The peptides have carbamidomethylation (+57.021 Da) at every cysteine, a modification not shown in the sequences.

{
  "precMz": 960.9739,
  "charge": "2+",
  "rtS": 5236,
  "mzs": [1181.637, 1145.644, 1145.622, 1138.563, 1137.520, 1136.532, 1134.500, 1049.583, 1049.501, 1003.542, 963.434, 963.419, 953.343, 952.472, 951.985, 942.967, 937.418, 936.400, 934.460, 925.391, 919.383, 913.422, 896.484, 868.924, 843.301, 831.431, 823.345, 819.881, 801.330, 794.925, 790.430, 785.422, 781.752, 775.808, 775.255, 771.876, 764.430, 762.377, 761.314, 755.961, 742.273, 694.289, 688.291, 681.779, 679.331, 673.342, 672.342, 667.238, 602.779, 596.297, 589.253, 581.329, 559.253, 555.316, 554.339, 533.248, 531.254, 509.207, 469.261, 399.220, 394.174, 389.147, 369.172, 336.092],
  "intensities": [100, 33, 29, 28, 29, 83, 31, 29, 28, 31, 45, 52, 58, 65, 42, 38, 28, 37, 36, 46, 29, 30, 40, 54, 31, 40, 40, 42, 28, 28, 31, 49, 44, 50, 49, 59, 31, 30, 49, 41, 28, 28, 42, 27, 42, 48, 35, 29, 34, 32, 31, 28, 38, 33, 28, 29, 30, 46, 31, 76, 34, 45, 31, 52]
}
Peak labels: y6 694.289, y7 +E 823.345, y8 +I 936.400, y9 +I 1049.501, y10 +S 1136.532, y15^2 868.924, b4 399.220, b5 +C 559.253, b6 +I 672.342, b7 +I 785.422, y8-NH3 919.383, y12-NH3^2 673.342, parent-H2O^2 951.985, parent-NH3^2 952.472, internal-DCI 389.147
Top hit: AIVDCIISIIEEN[Deamidated]SESK - medium, 75%
Precursor neutral mass: 1919.933 Da

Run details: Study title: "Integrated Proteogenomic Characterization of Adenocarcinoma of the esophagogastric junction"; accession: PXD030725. The analysed material came from Homo sapiens. Sample details: material: esophagogastric junction tissue. Proteins were cut into peptides with trypsin. MS/MS acquired on autoflex.